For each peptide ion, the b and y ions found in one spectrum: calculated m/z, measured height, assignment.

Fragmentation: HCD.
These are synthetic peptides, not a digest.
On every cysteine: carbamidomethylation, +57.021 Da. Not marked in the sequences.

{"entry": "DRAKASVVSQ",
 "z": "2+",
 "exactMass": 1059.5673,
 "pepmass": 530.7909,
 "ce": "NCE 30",
 "m_z": [147.08, 234.11, 333.18, 364.71, 414.24, 457.76, 473.28, 728.40, 827.47, 914.51],
 "int": [43, 100, 13, 11, 15, 14, 10, 28, 83, 14],
 "label": ["y1+", "y2+", "y3+", "b7++", "b8++", "b9++", "y9++", "b7+", "b8+", "b9+"]}

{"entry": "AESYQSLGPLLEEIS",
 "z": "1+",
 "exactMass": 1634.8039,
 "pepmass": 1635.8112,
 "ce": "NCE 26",
 "m_z": [477.22, 579.24, 590.30, 666.27, 779.36, 800.44, 836.38, 857.46, 933.43, 970.55, 1046.52, 1057.58, 1159.60, 1185.64, 1288.64, 1348.70, 1417.68, 1530.77],
 "int": [3, 5, 4, 6, 21, 66, 18, 100, 4, 21, 31, 24, 37, 10, 21, 4, 27, 24],
 "label": ["y4+", "b5+", "y5+", "b6+", "b7+", "y7+", "b8+", "y8+", "b9+", "y9+", "b10+", "y10+", "b11+", "y11+", "b12+", "y12+", "b13+", "b14+"]}

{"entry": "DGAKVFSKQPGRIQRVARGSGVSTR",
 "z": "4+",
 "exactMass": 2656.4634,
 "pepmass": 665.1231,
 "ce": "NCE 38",
 "m_z": [173.06, 175.12, 244.09, 276.17, 372.19, 471.26, 495.28, 566.33, 609.01, 637.36, 651.71, 663.34, 680.72, 729.75, 762.77, 800.46, 805.47],
 "int": [19, 56, 8, 10, 9, 15, 3, 8, 6, 5, 9, 9, 27, 100, 90, 9, 23],
 "label": ["b2+", "y1+", "b3+", "y2+", "b4+", "b5+", "y10++", "y16+++", "y17+++", "y12++", "y18+++", "y7+", "y19+++", "y20+++", "y21+++", "y15++", "y22+++"]}

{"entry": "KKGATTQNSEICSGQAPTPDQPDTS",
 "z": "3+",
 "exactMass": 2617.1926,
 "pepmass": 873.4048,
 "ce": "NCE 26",
 "m_z": [129.10, 207.10, 419.18, 523.27, 547.24, 579.81, 659.82, 715.41, 731.85, 759.32, 795.88, 831.40, 879.93, 930.45, 957.42, 1028.45, 1036.49, 1045.53, 1100.52, 1158.61, 1206.56],
 "int": [3, 15, 74, 5, 5, 3, 6, 2, 2, 23, 17, 49, 5, 59, 10, 6, 22, 7, 100, 2, 12],
 "label": ["b2++", "y2+", "y4+", "b10++", "y5+", "b11++", "b12++", "b7+", "b14++", "y7+", "b15++", "b16++", "b17++", "b18++", "y9+", "y10+", "b20++", "b10+", "b21++", "b11+", "b23++"]}

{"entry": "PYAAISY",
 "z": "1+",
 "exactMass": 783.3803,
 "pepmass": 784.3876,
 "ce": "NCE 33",
 "m_z": [182.08, 261.12, 269.11, 332.16, 382.20, 403.20, 516.28, 603.31],
 "int": [2, 36, 10, 84, 1, 100, 10, 3],
 "label": ["y1+", "b2+", "y2+", "b3+", "y3+", "b4+", "b5+", "b6+"]}

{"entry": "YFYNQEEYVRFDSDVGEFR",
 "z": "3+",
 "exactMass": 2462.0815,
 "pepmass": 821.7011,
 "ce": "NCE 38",
 "m_z": [175.12, 226.12, 311.14, 322.19, 508.25, 607.32, 745.36, 809.38, 809.88, 874.40, 924.41, 938.43, 995.45, 1071.47, 1076.98, 1150.52],
 "int": [55, 5, 48, 67, 15, 100, 20, 43, 20, 18, 8, 22, 40, 20, 50, 12],
 "label": ["y1+", "y3++", "b2+", "y2+", "y4+", "y5+", "y12++", "y7+", "y13++", "y14++", "y8+", "y15++", "y16++", "y9+", "y17++", "y18++"]}

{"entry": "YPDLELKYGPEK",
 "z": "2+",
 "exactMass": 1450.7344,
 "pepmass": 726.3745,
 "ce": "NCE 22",
 "m_z": [147.11, 261.12, 373.21, 376.15, 430.23, 489.23, 538.80, 540.27, 593.29, 596.32, 618.28, 644.84, 653.32, 721.39, 731.36, 834.47, 859.46, 963.51, 1022.52, 1076.60, 1079.54, 1191.63, 1288.68, 1305.64],
 "int": [10, 4, 9, 12, 10, 9, 11, 4, 17, 28, 15, 100, 8, 14, 13, 20, 11, 20, 7, 13, 4, 23, 3, 4],
 "label": ["y1+", "b2+", "y3+", "b3+", "y4+", "b4+", "y9++", "b9++", "y5+", "y10++", "b5+", "y11++", "b11++", "y6+", "b6+", "y7+", "b7+", "y8+", "b8+", "y9+", "b9+", "y10+", "y11+", "b11+"]}

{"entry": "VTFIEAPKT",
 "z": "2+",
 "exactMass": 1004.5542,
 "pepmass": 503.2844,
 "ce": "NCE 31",
 "m_z": [120.07, 201.12, 248.16, 329.69, 345.21, 348.19, 403.23, 416.25, 545.29, 658.38, 805.45, 906.49],
 "int": [3, 40, 11, 2, 100, 4, 3, 36, 58, 45, 85, 37],
 "label": ["y1+", "b2+", "y2+", "y6++", "y3+", "b3+", "y7++", "y4+", "y5+", "y6+", "y7+", "y8+"]}

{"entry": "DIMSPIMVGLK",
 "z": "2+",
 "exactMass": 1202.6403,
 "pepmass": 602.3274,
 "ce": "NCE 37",
 "m_z": [147.11, 229.12, 260.20, 317.22, 360.16, 379.24, 416.29, 547.33, 660.41, 757.46, 844.50, 975.54],
 "int": [18, 89, 7, 46, 14, 32, 46, 61, 14, 100, 68, 54],
 "label": ["y1+", "b2+", "y2+", "y3+", "b3+", "y7++", "y4+", "y5+", "y6+", "y7+", "y8+", "y9+"]}

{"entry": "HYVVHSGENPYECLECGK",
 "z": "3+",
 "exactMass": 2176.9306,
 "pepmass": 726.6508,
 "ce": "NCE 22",
 "m_z": [364.16, 455.21, 512.24, 560.76, 578.24, 642.29, 706.82, 766.32, 895.36, 907.89, 939.41, 1020.94, 1023.46, 1155.48],
 "int": [17, 17, 100, 17, 67, 17, 33, 33, 33, 17, 33, 33, 33, 50],
 "label": ["y3+", "b8++", "b9++", "b10++", "y9++", "b11++", "b12++", "y6+", "y7+", "b15++", "y16++", "y17++", "b9+", "y9+"]}